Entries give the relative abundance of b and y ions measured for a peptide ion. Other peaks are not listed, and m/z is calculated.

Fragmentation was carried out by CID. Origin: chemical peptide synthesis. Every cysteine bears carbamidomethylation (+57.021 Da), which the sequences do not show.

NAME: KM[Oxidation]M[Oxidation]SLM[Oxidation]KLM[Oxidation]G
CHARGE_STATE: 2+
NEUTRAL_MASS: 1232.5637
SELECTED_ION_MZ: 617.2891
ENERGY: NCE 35
"ProductMz","int","label"
"223.0747","4","y2"
"276.1376","2","b2"
"306.1482","1","y5++"
"312.1482","1","b5++"
"336.1588","4","y3"
"406.2062","1","y7++"
"423.1730","1","b3"
"449.7134","1","b7++"
"464.2537","3","y4"
"479.7239","1","y8++"
"506.2554","9","b8++"
"510.2051","1","b4"
"553.2416","100","y9++"
"579.7731","8","b9++"
"611.2891","1","y5"
"623.2891","1","b5"
"724.3732","1","y6"
"770.3245","3","b6"
"811.4052","3","y7"
"898.4195","3","b7"
"958.4406","3","y8"
"1011.5035","3","b8"
"1105.4761","3","y9"

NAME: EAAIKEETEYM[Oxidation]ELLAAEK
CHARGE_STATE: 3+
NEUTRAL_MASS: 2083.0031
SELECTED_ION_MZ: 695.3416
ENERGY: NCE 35
"ProductMz","int","label"
"201.0870","1","b2"
"257.1552","1","b5++"
"266.1605","1","y5++"
"272.1241","4","b3"
"276.1554","18","y2"
"347.1925","44","y3"
"385.2082","5","b4"
"386.1978","1","b7++"
"387.2238","6","y7++"
"418.2296","100","y4"
"460.7415","26","y8++"
"501.2429","5","b9++"
"513.3031","5","b5"
"531.3137","78","y5"
"542.2732","79","y9++"
"582.7746","9","b10++"
"606.7945","9","y10++"
"642.3457","4","b6"
"644.3978","54","y6"
"656.2923","20","b11++"
"657.3183","30","y11++"
"720.8136","22","b12++"
"721.8396","10","y12++"
"771.3883","9","b7"
"773.4404","94","y7"
"777.3557","40","b13++"
"786.3609","11","y13++"
"833.8976","34","b14++"
"850.4084","67","y14++"
"869.4162","27","b15++"
"872.4360","5","b8"
"904.9348","20","b16++"
"906.9504","22","y15++"
"920.4758","60","y8"
"942.4690","43","y16++"
"969.4561","19","b17++"
"977.9875","2","y17++"
"1001.4786","20","b9"
"1083.5391","25","y9"
"1164.5419","5","b10"
"1212.5817","2","y10"
"1311.5773","1","b11"
"1313.6294","1","y11"
"1440.6199","1","b12"
"1442.6720","1","y12"
"1553.7040","1","b13"
"1571.7145","1","y13"
"1699.8094","1","y14"
"1737.8252","1","b15"

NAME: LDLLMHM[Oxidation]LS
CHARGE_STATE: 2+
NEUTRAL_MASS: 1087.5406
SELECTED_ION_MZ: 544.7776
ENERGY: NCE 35
"ProductMz","int","label"
"219.1339","1","y2"
"229.1183","11","b2"
"342.2024","23","b3"
"362.1965","1","b6++"
"366.1693","3","y3"
"374.1800","1","y6++"
"430.7221","13","y7++"
"435.7142","16","b7++"
"455.2864","16","b4"
"488.2355","5","y8++"
"492.2563","100","b8++"
"503.2282","25","y4"
"586.3269","8","b5"
"634.2687","40","y5"
"723.3858","3","b6"
"747.3528","25","y6"
"860.4368","24","y7"
"870.4212","18","b7"
"975.4638","4","y8"
"983.5052","9","b8"

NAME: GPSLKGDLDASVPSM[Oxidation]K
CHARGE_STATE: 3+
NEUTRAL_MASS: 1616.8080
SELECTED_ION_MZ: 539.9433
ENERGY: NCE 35
"ProductMz","int","label"
"155.0815","1","b2"
"239.6201","3","y4++"
"242.1135","1","b3"
"242.1499","1","b5++"
"289.1544","2","y5++"
"294.1482","1","y2"
"328.1741","1","b7++"
"332.6703","2","y6++"
"355.1976","1","b4"
"368.1889","3","y7++"
"381.1802","1","y3"
"384.7162","1","b8++"
"425.7024","1","y8++"
"442.2296","6","b9++"
"478.2330","100","y4"
"482.2444","1","y9++"
"483.2926","3","b5"
"521.2642","13","b11++"
"540.3140","1","b6"
"568.2686","1","y11++"
"570.7984","52","b12++"
"577.3014","6","y5"
"619.3248","1","b13++"
"632.3161","1","y12++"
"655.3409","1","b7"
"662.8408","1","b14++"
"664.3334","10","y6"
"688.8582","1","y13++"
"732.3741","2","y14++"
"735.3705","2","y7"
"736.3585","3","b15++"
"768.4250","2","b8"
"850.3975","1","y8"
"883.4520","2","b9"
"954.4891","2","b10"
"963.4816","1","y9"
"1041.5211","2","b11"
"1140.5895","1","b12"